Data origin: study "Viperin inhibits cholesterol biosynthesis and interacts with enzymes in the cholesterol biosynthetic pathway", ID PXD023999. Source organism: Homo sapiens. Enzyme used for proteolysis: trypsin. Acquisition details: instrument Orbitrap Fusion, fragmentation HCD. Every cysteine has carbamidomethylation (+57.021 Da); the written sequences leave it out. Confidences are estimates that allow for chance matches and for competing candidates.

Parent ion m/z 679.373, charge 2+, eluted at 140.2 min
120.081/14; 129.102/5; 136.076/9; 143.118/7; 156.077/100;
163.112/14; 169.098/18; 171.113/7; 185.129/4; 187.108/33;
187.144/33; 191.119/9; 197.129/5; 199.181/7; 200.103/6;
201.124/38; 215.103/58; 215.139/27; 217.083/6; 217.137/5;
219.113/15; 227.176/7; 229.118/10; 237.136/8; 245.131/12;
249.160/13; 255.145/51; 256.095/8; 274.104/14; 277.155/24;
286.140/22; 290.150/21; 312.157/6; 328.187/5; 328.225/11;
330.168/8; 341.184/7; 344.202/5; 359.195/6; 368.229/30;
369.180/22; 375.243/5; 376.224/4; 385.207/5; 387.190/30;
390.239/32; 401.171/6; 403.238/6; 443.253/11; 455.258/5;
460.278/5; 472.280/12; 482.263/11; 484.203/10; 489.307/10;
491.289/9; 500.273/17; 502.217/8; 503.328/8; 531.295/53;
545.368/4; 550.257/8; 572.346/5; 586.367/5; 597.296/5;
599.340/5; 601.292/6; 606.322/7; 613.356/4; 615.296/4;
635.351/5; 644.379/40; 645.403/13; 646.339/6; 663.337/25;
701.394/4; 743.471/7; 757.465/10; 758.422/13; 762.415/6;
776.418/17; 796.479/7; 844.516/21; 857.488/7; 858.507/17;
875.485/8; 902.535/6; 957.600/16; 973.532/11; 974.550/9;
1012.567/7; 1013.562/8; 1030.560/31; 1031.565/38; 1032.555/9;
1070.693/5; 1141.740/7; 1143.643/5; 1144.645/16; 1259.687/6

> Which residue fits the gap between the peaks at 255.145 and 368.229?
The difference is 113.084, which corresponds to leucine or isoleucine (L/I), residue mass 113.084.

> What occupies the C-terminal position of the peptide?
H = histidine.

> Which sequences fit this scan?
VDIGDTIIYLVH
Match probability: 0.99

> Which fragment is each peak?
y1: 156.08
b2: 215.10
y4: 531.30
y2: 255.15
y5: 644.38
y9+i: 1031.57
a2: 187.11
internal IIY: 390.24
y9: 1030.56
internal IGDT: 387.19
y3: 368.23
internal DIG: 286.14
y7: 858.51
internal GDT: 274.10
internal TII: 328.23
internal DTII: 443.25
y8: 973.53
y6: 757.47
internal IYLV: 489.31
internal TIIY: 491.29
imm. Y: 136.08
internal DTI: 330.17
y2-H2O: 237.14
internal GDT-H2O: 256.10
internal DTI-H2O: 312.16
internal DIGD: 401.17
b3: 328.19
y10: 1143.64
b4: 385.21
internal YLV: 376.22